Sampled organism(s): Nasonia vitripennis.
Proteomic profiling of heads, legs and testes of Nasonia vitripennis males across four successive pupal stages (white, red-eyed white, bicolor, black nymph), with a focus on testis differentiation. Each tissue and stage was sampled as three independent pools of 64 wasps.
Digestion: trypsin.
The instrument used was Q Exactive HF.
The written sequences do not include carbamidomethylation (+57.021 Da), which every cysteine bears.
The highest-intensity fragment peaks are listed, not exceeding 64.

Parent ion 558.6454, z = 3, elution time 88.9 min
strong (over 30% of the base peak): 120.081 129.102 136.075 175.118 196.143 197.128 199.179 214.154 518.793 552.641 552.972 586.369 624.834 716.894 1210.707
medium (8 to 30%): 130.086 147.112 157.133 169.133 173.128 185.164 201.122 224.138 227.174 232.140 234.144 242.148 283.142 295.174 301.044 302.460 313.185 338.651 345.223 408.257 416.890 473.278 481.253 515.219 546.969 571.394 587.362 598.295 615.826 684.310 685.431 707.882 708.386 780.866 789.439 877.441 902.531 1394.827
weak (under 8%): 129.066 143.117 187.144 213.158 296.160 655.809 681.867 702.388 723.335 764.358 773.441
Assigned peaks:
  624.83 y11++
  716.89 y13++
  586.37 y5
  552.97 precursor-NH3+++
  214.15 a2
  552.64 precursor-H2O+++
  175.12 y1
  473.28 y4
  242.15 b2
  201.12 int(LS)
  185.16 int(LV-CO)
  313.19 b3
  615.83 y11-H2O++
  685.43 y6
  708.39 y13-NH3++
  345.22 y3
  224.14 b2-H2O
  173.13 int(LS-CO)
  707.88 y13-H2O++
  295.17 b3-H2O
  408.26 b4-H2O
  232.14 y2
  296.16 b3-NH3
  213.16 int(LV)
  773.44 y14++
Peptide call: QIAIPDLSLVLQLGR with a calcium ion in place of two protons (+37.947 Da); the site is not settled
How sure: fairly high, 90%
Taxon: Nasonia vitripennis | Measured neutral mass: 1672.914 Da